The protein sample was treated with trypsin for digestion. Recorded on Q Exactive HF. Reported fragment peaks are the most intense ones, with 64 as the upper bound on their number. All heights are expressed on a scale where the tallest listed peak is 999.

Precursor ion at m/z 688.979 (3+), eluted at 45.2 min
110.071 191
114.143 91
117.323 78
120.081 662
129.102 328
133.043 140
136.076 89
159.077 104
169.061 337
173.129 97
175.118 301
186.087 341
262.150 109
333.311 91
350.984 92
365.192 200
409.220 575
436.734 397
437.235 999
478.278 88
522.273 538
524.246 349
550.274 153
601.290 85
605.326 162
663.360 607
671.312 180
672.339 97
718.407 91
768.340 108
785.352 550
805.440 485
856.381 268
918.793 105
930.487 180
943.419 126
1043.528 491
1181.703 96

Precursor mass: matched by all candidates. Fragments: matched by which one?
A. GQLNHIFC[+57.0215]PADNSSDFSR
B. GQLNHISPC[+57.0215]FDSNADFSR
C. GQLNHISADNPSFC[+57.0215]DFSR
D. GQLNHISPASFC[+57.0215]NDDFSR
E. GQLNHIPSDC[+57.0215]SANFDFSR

Candidate E.

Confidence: firm, 99%
Marked peaks: 120.081: imm F, 663.360: b_6, 409.220: y_3, 785.352: y_6, 522.273: a_5, 524.246: y_4, 186.087: b_2, 169.061: b_2-NH3, 175.118: y_1, 856.381: y_7, 365.192: internal LNH, 110.071: imm H, 671.312: y_5, 550.274: b_5, 133.043: imm C(cam), 943.419: y_8, 262.150: y_2, 768.340: y_6-NH3, 159.077: internal SA, 478.278: internal LNHI